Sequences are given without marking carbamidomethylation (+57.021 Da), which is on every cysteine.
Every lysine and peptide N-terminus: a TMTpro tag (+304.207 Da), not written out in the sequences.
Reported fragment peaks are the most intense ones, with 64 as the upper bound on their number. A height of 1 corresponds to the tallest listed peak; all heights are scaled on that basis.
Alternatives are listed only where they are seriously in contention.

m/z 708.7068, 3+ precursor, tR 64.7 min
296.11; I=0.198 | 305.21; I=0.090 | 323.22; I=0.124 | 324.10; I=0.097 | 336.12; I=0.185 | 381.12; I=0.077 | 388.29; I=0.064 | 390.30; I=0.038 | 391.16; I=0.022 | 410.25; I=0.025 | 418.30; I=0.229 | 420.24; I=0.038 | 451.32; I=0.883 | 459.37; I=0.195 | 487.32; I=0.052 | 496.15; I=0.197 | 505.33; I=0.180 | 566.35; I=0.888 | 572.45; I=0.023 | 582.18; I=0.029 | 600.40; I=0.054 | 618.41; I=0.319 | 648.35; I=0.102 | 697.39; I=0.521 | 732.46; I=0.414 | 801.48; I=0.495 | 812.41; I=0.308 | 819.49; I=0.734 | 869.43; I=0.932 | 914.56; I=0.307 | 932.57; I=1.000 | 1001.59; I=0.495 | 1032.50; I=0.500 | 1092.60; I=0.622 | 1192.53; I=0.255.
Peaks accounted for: 451.32 = y1, 566.35 = y2, 697.39 = y3, 812.41 = y4, 869.43 = y5, 1032.50 = y6, 1192.53 = y7, 418.30 = b1, 505.33 = b2, 618.41 = b3, 732.46 = b4, 819.49 = b5, 932.57 = b6, 1092.60 = b7, 487.32 = b2-H2O, 600.40 = b3-H2O, 801.48 = b5-H2O, 914.56 = b6-H2O, 390.30 = a1, 336.12 = int YGD, 381.12 = int CYG, 305.21 = tag ion
Proposed sequence: ISLNSLCYGDMDK
Confidence: probable, 90%
PTMs: only the fixed ones
Intensity explained: 85%
Bond coverage: 12 of 12
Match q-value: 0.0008
Protein match: Copine-3 (CPNE3, O75131)
Taxon: Homo sapiens
Observed mass: 2123.099 Da
Stretches of unproven order: none

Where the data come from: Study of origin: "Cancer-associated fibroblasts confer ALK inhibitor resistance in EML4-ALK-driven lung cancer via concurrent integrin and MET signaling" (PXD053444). The sample was sourced from Homo sapiens. Proteolytic enzyme: trypsin. Measurements were performed with Q Exactive as the instrument.